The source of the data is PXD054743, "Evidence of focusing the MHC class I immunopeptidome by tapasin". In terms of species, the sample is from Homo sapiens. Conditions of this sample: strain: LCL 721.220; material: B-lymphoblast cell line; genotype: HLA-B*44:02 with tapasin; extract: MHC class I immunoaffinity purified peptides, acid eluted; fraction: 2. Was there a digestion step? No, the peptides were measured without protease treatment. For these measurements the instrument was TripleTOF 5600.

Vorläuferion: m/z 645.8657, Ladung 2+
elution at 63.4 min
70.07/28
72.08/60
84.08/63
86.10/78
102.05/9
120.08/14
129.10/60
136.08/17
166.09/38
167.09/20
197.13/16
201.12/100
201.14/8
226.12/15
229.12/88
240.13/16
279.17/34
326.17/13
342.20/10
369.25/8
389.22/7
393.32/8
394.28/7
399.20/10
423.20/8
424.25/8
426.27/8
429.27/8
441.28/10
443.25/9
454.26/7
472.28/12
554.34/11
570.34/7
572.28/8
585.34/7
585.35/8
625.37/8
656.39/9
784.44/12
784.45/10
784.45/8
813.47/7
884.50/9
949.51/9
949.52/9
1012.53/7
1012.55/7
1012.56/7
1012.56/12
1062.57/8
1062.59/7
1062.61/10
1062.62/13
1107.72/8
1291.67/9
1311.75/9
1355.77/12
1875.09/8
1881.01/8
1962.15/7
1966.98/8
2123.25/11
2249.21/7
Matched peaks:
y1: 166.09
y2: 279.17
y8: 949.52
y9: 1062.62
b2: 229.12
b3: 342.20
b4: 443.25
b5: 572.28
b7: 813.47
b8: 884.50
b9: 1012.56
y3-H2O: 389.22
a2: 201.12
int IAQL: 426.27
int KIAQ: 441.28
imm L/I: 86.10
imm E: 102.05
imm F: 120.08
Candidate: VELTEKIAQLF
Estimated confidence: secure, 99%
Competing matches: none
PTMs: none; Formula: C60H99N13O18; Explained intensity: 43%; Source protein: Alpha-globin transcription factor CP2 (TFCP2, Q12800); Residues: 438-448; Order taken from the database: V1-E2, K6-I7